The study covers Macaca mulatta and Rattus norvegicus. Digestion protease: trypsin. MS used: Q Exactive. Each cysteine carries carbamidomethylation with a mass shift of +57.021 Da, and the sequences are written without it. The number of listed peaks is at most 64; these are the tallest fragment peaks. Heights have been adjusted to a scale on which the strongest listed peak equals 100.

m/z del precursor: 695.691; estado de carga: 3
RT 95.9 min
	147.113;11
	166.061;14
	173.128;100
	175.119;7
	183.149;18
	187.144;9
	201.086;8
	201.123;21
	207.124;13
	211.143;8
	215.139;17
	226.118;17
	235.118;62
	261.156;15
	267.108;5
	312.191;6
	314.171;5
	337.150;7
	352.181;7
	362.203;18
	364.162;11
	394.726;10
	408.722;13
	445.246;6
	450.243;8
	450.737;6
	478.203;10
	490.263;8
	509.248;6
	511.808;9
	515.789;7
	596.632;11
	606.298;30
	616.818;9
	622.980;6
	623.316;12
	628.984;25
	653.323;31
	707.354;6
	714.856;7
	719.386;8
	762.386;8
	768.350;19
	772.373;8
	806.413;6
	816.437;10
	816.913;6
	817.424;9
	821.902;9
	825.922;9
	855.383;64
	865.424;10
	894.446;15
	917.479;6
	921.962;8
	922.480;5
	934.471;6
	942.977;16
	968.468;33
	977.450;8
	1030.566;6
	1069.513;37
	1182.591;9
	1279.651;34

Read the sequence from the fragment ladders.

The precursor at m/z 695.691, charge 3+, has a neutral mass of 2084.051 Da.

y-ion ladder, read starting at the C-terminus, from H2O plus a proton (19.018):
y1 147.113: +128.095 = K
y2 261.156: +114.043 = N
y3 362.203: +101.047 = T
y4 490.263: +128.060 = Q
y5 653.323: +163.060 = Y
y6 768.350: +115.027 = D
y7 855.383: +87.033 = S
y8 968.468: +113.085 = L/I
y9 1069.513: +101.045 = T
y10 1182.591: +113.078 = L/I
y11 1279.651: +97.060 = P
Between the last y ion and the whole peptide (MH+): 805.41 = a gap (residues unknown)

The b ladder begins at 1.007 (a proton) and is read from the N-terminus:
b2 201.123: +200.116 = maybe L/I + S, or T + V; order not shown
b? 806.413: +605.290 = a gap (residues unknown)

What the steps support is {200.116}{605.290}PLTLSDYQTNK; they leave the rest open. Each L may be isoleucine.

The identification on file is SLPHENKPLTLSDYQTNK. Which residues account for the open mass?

SL weighs 200.116, for the gap of 200.116.
PHENK weighs 605.292, for the gap of 605.290.
Total: 2084.054 Da calculated, 2084.051 Da from the precursor.

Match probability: 99%
Fragment annotation:
173.128 a2
855.383 y7
235.118 PH internal
1069.513 y9
1279.651 y11
968.468 y8
653.323 y5
606.298 PHENK internal
628.984 y16+++
201.123 b2
768.350 y6
362.203 y3
183.149 LP-CO internal
215.139 LT internal
942.977 y16++
261.156 y2
894.446 y15++
207.124 PH-CO internal
364.162 PHE internal
596.632 y15+++
147.113 y1
478.203 PHEN internal
1182.591 y10
187.144 LT-CO internal
825.922 y14++
490.263 y4
211.143 LP internal
509.248 HENK internal
816.913 y14-H2O++
312.191 PLT internal
806.413 b7
267.108 HE internal